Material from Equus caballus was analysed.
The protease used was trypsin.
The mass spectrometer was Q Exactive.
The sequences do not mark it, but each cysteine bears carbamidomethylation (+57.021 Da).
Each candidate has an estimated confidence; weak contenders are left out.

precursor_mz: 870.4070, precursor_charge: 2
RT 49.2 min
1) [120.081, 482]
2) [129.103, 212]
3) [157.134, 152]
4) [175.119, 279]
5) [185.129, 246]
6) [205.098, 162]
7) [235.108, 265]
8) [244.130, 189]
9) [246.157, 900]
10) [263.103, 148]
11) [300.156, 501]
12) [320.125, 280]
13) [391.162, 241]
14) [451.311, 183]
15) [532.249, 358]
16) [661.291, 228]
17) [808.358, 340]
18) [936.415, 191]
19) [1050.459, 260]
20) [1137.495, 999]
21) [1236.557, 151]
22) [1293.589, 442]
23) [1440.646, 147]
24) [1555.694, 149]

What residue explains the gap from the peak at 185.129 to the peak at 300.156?
The two peaks differ by 115.027; this matches aspartate (D), residue mass 115.027.

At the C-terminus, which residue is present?
R, arginine.

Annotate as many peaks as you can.
175.12 y1, 246.16 y2, 532.25 y5, 661.29 y6, 808.36 y7, 936.42 y8, 1050.46 y9, 1137.50 y10, 1236.56 y11, 1293.59 y12, 1440.65 y13, 1555.69 y14, 185.13 b2, 300.16 b3, 157.13 a2, 205.10 int(FG), 235.11 int(DF-28), 244.13 int(GVS), 263.10 int(DF), 320.13 int(DFG), 391.16 int(ADFG), 120.08 imm. F

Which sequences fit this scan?
IADFGVSNQFEGNDAR (high, 99%)

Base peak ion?
The signal at m/z 1137.495 corresponds to y10, namely the last 10 residues (SNQFEGNDAR), charge 1+.

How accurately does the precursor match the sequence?
Compared with the calculated m/z (870.4028), the error amounts to +4.8 ppm.

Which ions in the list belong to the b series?
b2 and b3.

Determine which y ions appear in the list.
y1, y2, y5, y6, y7, y8, y9, y10, y11, y12, y13 and y14.